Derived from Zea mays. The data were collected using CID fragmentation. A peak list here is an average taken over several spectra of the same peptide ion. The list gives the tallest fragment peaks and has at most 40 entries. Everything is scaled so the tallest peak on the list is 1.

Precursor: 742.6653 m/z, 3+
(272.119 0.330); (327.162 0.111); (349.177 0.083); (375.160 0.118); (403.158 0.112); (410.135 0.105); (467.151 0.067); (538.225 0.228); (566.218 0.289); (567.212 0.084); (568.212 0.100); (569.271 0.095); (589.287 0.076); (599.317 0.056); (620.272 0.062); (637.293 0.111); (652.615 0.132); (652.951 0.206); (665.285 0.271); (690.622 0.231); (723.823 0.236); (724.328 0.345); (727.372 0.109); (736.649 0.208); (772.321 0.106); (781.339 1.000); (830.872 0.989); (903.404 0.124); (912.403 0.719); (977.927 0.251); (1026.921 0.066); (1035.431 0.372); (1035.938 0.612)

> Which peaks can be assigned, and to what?
349.177 y3+ +SSR; 599.317 y5+ +HI; 727.372 y6+ +Q; 569.271 y9++ +HC[Carbamidomethyl]L; 723.823 y12++ +GHD; 781.339 y13++ +N[Deamidated]; 830.872 y14++ +V; 912.403 y15++ +Y; 977.927 y16++ +M; 1035.431 y17++ +D; 690.622 y17+++; 272.119 b3+ +GVD; 403.158 b4+ +M; 566.218 b5+ +Y; 665.285 b6+ +V; 903.404 y15-H2O++; 1026.921 y17-NH3++; 375.160 a4+; 538.225 a5+; 637.293 a6+; 736.649 prec-H2O+++; 410.135 DMY internal; 567.212 b5+ M+1; 724.328 y12++ M+1; 1035.938 y17++ M+1

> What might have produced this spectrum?
GVDMYVN[Deamidated]GHDHC[Carbamidomethyl]LQHISSR
Conf.: very high